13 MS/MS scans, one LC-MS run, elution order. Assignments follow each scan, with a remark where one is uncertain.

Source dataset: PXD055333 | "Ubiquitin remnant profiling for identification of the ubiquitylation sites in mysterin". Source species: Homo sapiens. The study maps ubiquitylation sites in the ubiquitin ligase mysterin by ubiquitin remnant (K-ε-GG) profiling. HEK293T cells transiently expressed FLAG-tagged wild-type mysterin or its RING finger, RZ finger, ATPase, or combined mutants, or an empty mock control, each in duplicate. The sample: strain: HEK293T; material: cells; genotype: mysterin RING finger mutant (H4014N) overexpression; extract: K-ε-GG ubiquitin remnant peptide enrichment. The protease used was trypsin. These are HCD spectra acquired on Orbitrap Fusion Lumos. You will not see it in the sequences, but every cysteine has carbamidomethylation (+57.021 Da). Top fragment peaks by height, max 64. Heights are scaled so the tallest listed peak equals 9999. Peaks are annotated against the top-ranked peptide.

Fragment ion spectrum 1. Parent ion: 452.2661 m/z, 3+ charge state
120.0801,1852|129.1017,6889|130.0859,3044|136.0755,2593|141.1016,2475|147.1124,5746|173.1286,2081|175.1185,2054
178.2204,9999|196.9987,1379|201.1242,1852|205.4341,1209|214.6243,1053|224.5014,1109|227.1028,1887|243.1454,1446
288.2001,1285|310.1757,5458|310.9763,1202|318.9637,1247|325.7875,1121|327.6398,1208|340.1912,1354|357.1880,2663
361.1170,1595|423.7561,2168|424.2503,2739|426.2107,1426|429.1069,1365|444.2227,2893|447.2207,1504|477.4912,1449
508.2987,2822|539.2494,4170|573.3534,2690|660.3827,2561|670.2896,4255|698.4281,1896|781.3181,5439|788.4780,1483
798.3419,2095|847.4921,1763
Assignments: 120.0801 (F immonium), 129.1017 (y1-H2O+), 130.0859 (y1-NH3+), 147.1124 (y1+), 424.2503 (b6++), 508.2987 (b3+), 847.4921 (b6+)
Best match: K(gg)KHPELITFK
Confidence: highly likely, 85%
Other possibilities: KK(gg)HPELITFK, less likely, 5%
The peaks do not settle the modification site.
Chemical formula: C63H103N17O16; Backbone bonds with an ion: 3 of 9; Measured neutral mass: 1353.776 Da

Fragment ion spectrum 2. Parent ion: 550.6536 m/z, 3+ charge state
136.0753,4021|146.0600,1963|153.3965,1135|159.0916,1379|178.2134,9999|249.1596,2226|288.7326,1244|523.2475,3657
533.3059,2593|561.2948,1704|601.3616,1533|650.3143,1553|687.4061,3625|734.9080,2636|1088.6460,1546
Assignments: 136.0753 (Y immonium), 249.1596 (a2+), 601.3616 (y9++), 687.4061 (y11++), 1088.6460 (y8+)
Best match: YIATITDKELLK(gg)K
Confidence: about even, 50%
Other possibilities: YIATITDK(gg)ELLKK, less likely, 30%; YIATITDKELLKK(gg), less likely, 10%
The peaks do not settle the modification site.
Measured neutral mass: 1648.939 Da

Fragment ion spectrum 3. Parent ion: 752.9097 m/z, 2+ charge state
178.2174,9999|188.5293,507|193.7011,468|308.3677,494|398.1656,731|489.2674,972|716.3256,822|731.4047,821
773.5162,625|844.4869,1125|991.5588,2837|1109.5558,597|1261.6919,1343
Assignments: 398.1656 (b5-NH3+), 489.2674 (y4+), 731.4047 (y5+), 844.4869 (y6+), 991.5588 (y7+), 1261.6919 (y10+)
Best match: SGVGNVFIK(gg)NLDK
Confidence: highly likely, 90%
Chemical formula: C66H109N19O21; Backbone bonds with an ion: 5 of 12; Measured neutral mass: 1503.805 Da

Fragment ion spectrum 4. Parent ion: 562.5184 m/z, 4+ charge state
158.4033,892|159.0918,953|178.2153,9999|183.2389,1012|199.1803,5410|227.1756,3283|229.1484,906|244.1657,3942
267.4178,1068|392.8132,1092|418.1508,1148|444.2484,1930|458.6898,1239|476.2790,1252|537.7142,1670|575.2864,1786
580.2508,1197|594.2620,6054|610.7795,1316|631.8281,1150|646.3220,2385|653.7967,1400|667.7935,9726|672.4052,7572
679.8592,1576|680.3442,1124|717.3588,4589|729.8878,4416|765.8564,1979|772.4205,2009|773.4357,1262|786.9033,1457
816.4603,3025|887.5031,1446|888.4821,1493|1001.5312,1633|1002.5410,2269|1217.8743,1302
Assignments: 244.1657 (y2+), 444.2484 (y4+), 537.7142 (b7++), 575.2864 (y5+), 594.2620 (b8++), 646.3220 (y6+), 667.7935 (b9++), 717.3588 (y7+), 765.8564 (b11++)
Best match: K(gg)CCNHPYLFPVAAMEAPK
Confidence: highly likely, 90%
Chemical formula: C99H151N27O27S3; Backbone bonds with an ion: 8 of 17; Measured neutral mass: 2246.044 Da

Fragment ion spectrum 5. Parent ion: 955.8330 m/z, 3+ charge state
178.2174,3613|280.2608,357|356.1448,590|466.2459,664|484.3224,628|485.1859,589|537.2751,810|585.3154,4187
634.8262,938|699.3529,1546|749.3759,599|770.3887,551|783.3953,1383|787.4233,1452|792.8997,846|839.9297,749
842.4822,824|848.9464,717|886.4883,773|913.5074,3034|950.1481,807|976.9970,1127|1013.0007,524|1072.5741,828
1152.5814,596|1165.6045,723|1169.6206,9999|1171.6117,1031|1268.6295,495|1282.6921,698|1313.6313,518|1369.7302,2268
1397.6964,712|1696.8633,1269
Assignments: 356.1448 (int PEE), 466.2459 (y3+), 484.3224 (b3+), 485.1859 (int PEEE), 537.2751 (y4+), 585.3154 (y9++), 634.8262 (b11++), 699.3529 (b12++), 770.3887 (y6-NH3+), 783.3953 (b14-H2O++), 787.4233 (y6+), 839.9297 (b15-H2O++), 842.4822 (b7+), 848.9464 (b15++), 886.4883 (y7+), 913.5074 (b8+), 950.1481 (precursor-NH3+++), 976.9970 (y16++), 1072.5741 (y8+), 1152.5814 (y9-NH3+), 1169.6206 (y9+), 1268.6295 (b11+), 1282.6921 (y10+), 1369.7302 (y11+), 1397.6964 (b12+), 1696.8633 (b15+)
Best match: KLK(gg)AASEAPEEEVSLPWVHLAYQR
Confidence: about even, 50%
Other possibilities: K(gg)LKAASEAPEEEVSLPWVHLAYQR, about even, 50%
The peaks do not settle the modification site.
Measured neutral mass: 2864.477 Da

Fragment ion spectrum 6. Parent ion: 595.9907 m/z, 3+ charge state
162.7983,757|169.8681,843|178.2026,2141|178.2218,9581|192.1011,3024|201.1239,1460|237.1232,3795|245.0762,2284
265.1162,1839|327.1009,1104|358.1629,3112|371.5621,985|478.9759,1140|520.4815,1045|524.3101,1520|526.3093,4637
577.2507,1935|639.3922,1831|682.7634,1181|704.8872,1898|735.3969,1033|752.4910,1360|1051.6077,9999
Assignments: 237.1232 (a2+), 245.0762 (int DE), 265.1162 (b2+), 358.1629 (int LDE), 526.3093 (y8++), 639.3922 (y4+), 704.8872 (y11++), 752.4910 (y5+), 1051.6077 (y8+)
Best match: YTLDELPAMLHK(gg)LK
Confidence: highly likely, 85%
Chemical formula: C81H132N20O23S; Backbone bonds with an ion: 5 of 13; Measured neutral mass: 1784.950 Da

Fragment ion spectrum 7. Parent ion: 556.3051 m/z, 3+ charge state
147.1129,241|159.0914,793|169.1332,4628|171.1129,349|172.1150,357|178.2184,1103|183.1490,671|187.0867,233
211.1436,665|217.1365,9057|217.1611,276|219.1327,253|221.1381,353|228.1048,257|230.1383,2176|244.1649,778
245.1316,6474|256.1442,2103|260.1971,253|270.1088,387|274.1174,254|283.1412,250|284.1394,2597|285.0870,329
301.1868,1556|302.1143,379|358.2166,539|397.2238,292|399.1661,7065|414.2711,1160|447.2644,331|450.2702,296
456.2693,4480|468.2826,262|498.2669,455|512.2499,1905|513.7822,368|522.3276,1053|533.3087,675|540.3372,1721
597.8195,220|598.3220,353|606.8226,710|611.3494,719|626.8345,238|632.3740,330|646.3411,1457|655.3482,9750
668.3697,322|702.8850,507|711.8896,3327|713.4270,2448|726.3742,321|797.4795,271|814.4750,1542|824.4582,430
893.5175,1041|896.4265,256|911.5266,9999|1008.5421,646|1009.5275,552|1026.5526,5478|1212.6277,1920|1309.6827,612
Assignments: 147.1129 (y1+), 159.0914 (W immonium), 171.1129 (int IG), 183.1490 (int LP-CO), 211.1436 (int LP), 217.1365 (a2+), 244.1649 (y2+), 245.1316 (b2+), 256.1442 (int PW-CO), 274.1174 (int WD-CO), 284.1394 (int PW), 301.1868 (y3+), 302.1143 (int WD), 358.2166 (b3+), 397.2238 (int LPW), 399.1661 (int PWD), 414.2711 (y4+), 447.2644 (y8-H2O++), 456.2693 (y8++), 498.2669 (int PTGK(gg)), 512.2499 (int LPWD), 513.7822 (y9++), 597.8195 (y10-H2O++), 606.8226 (y10++), 611.3494 (int PTGK(gg)I), 646.3411 (y11-H2O++), 655.3482 (y11++), 668.3697 (int PTGK(gg)IG), 702.8850 (y12-H2O++), 711.8896 (y12++), 713.4270 (y6+), 814.4750 (y7+), 893.5175 (y8-H2O+), 911.5266 (y8+), 1008.5421 (y9-H2O+), 1009.5275 (y9-NH3+), 1026.5526 (y9+), 1212.6277 (y10+), 1309.6827 (y11+)
Best match: IMLPWDPTGK(gg)IGPK
Confidence: almost certain, 99%
Chemical formula: C77H123N19O20S; Backbone bonds with an ion: 11 of 13; Measured neutral mass: 1665.893 Da

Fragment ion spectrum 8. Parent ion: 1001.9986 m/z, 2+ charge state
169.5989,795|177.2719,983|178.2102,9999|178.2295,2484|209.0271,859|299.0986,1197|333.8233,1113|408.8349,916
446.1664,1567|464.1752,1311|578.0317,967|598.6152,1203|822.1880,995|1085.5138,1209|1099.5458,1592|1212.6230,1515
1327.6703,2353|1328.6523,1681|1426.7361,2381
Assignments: 299.0986 (b3-H2O+), 446.1664 (b4-H2O+), 464.1752 (b4+), 1099.5458 (y8+), 1212.6230 (y9+), 1327.6703 (y10+), 1426.7361 (y11+)
Best match: NDSFIVDLFQGQYK(gg)SK
Confidence: highly likely, 85%
Chemical formula: C90H135N23O29; Backbone bonds with an ion: 5 of 15; Measured neutral mass: 2001.983 Da

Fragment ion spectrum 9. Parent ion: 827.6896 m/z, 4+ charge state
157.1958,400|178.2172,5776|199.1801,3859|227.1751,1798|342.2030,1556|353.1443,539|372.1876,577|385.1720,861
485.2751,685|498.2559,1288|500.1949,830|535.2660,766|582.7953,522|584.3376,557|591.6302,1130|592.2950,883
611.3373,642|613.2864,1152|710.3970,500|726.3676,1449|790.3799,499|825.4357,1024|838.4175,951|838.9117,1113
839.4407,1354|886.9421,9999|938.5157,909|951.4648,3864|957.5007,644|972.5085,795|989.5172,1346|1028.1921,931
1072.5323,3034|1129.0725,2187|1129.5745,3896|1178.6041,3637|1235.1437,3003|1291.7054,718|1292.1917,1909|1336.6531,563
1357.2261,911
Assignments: 199.1801 (a2+), 227.1751 (b2+), 342.2030 (b3+), 372.1876 (int K(gg)E), 385.1720 (int PSAE), 485.2751 (int LK(gg)E), 498.2559 (int PSAEI), 535.2660 (y4+), 584.3376 (int VLK(gg)E), 591.6302 (y15+++), 611.3373 (int PSAEII), 726.3676 (b7+), 838.4175 (y14++), 838.9117 (y14++ isotope), 839.4407 (b8+), 886.9421 (y15++), 951.4648 (y16++), 989.5172 (y25+++), 1072.5323 (y17++), 1129.0725 (y18++), 1129.5745 (y18++ isotope), 1178.6041 (y19++), 1235.1437 (y20++), 1291.7054 (y21++)
Best match: LLDPSAEIIVLK(gg)EPPTIRPNSPYDLCSR
Confidence: highly likely, 90%
Chemical formula: C146H239N39O46S; Backbone bonds with an ion: 11 of 27; Measured neutral mass: 3306.729 Da

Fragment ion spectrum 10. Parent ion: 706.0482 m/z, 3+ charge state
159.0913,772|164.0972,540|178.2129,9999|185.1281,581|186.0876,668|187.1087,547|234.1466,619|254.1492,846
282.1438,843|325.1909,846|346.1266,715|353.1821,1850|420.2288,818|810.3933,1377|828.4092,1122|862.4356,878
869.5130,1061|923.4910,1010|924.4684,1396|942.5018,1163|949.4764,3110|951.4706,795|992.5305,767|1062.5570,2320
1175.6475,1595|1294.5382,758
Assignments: 159.0913 (W immonium), 185.1281 (int LA), 186.0876 (b2+), 234.1466 (y2+), 282.1438 (b3-NH3+), 346.1266 (int TDE), 353.1821 (b4-NH3+), 420.2288 (y3+), 810.3933 (b8-H2O+), 828.4092 (b8+), 862.4356 (y6+), 923.4910 (b9-H2O+), 924.4684 (b9-NH3+), 949.4764 (y7+), 1062.5570 (y8+), 1175.6475 (y9+)
Best match: QGLAITDEILLSK(gg)AEWSK
Confidence: highly likely, 90%
Chemical formula: C94H154N24O31; Backbone bonds with an ion: 8 of 17; Measured neutral mass: 2115.123 Da

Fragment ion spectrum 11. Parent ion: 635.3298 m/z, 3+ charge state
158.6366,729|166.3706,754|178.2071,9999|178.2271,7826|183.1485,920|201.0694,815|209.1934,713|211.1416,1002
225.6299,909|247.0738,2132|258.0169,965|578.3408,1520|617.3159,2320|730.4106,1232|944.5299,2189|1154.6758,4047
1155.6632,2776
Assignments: 247.0738 (b2+), 617.3159 (y5+), 730.4106 (y6+), 944.5299 (y8+), 1154.6758 (y10+)
Best match: MDADGFLPITLIASFHR
Confidence: highly likely, 90%
Chemical formula: C87H134N22O24S; Backbone bonds with an ion: 5 of 16; Measured neutral mass: 1902.968 Da

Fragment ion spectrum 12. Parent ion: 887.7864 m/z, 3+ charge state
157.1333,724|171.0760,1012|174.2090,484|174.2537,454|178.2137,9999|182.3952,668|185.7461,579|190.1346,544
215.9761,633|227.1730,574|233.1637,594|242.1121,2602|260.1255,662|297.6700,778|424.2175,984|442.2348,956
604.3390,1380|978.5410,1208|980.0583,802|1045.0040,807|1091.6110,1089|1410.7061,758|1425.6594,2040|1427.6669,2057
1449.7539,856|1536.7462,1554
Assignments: 171.0760 (b2-H2O+), 242.1121 (b3-H2O+), 260.1255 (b3+), 442.2348 (b5-H2O+), 604.3390 (y4+), 978.5410 (y7+), 1045.0040 (y16++), 1091.6110 (y8+), 1449.7539 (y11+), 1536.7462 (y12+)
Best match: STAISLFYELSENDLNFIK(gg)QSK
Confidence: highly likely, 85%
Chemical formula: C119H185N29O40; Backbone bonds with an ion: 7 of 21; Measured neutral mass: 2660.337 Da

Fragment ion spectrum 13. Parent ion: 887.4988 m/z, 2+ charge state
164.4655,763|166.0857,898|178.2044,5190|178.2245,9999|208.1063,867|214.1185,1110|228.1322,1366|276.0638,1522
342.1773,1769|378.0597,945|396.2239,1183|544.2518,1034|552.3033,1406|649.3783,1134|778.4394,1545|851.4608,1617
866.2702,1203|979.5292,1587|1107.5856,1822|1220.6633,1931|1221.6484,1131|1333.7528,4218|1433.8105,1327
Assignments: 214.1185 (b3+), 342.1773 (b4+), 552.3033 (y4+), 778.4394 (b8-NH3+), 851.4608 (y6+), 979.5292 (y7+), 1107.5856 (y8+), 1220.6633 (y9+), 1333.7528 (y10+)
Best match: GGVQVLLQQWIEYIK
Confidence: almost certain, 99%
Chemical formula: C84H132N20O22; Backbone bonds with an ion: 8 of 14; Measured neutral mass: 1772.983 Da